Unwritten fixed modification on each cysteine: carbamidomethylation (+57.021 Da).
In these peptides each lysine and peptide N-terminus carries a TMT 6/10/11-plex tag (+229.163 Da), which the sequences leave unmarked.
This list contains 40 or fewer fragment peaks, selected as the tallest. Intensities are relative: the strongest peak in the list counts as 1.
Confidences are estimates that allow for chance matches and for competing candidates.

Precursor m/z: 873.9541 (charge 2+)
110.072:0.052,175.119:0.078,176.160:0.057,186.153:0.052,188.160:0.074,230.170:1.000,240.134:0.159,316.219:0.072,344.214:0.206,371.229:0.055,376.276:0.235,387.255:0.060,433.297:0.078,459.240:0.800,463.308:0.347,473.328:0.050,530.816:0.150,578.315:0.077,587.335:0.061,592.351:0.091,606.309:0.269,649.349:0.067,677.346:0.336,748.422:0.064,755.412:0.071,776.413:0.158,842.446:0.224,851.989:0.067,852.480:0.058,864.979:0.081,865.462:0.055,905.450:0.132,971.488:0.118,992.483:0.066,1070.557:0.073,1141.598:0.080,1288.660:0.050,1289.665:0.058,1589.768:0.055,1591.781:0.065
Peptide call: NDFAVESYESK
Certainty: very strong
PTMs: only the fixed ones | Theoretical neutral mass: 1745.8878 Da | Error: +3.4 ppm | Explained intensity: 78% | Bond coverage: 10 of 10 | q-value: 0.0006
Fragment assignments: 376.276 = y1, 463.308 = y2, 592.351 = y3, 755.412 = y4, 842.446 = y5, 971.488 = y6, 1070.557 = y7, 1141.598 = y8, 1288.660 = y9, 344.214 = b1, 459.240 = b2, 606.309 = b3, 677.346 = b4, 776.413 = b5, 905.450 = b6, 992.483 = b7, 316.219 = a1, 578.315 = a3, 649.349 = a4, 748.422 = a5, 230.170 = whole tag, 1289.665 = y9 isotope

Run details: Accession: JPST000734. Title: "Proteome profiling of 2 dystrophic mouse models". The sample was taken from Mus musculus. Experimental condition: strain: C57BL/6 background; material: tibialis anterior muscle; health: mixed: healthy and Duchenne muscular dystrophy models; multiplexed genotypes: wild type, mdx, mdx52 (3 mice each); fraction: IEF fraction 23. Digest: trypsin. The instrument in this experiment was Q Exactive; ions were fragmented by HCD.